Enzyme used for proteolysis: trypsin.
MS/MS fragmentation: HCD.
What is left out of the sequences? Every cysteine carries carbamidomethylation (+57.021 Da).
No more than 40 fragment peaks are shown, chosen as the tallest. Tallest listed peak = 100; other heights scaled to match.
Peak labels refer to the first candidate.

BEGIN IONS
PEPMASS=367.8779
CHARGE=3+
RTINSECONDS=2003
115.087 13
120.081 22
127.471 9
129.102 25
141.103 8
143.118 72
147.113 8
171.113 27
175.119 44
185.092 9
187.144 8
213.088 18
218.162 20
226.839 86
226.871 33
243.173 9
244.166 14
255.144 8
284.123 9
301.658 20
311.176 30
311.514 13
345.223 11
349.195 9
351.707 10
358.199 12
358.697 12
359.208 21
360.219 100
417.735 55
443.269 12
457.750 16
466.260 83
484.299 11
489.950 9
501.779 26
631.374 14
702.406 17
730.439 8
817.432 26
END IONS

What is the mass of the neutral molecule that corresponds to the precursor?
That works out to 1100.612 Da: (m/z − 1.00728) × 3.

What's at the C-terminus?
R (arginine).

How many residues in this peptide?
Its length is 10 residues.

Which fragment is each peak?
y1 +R 175.12
y3 +GL 345.22
y6²⁺ +AFR 360.22
y7²⁺ +D 417.74
y8²⁺ +P 466.26
y8³⁺ 311.18
y9²⁺ +A 501.78
b2 +VA 171.11
y4-NH3 484.30
y5-NH3 631.37
y6-NH3 702.41
y6-NH3²⁺ 351.71
y7-NH3 817.43
y8-NH3²⁺ 457.75
a2 143.12
internal-PD-CO 185.09
internal-PD 213.09
internal-APD 284.12
Imm-F 120.08

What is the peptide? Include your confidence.
VAPDAFRGLR - 99%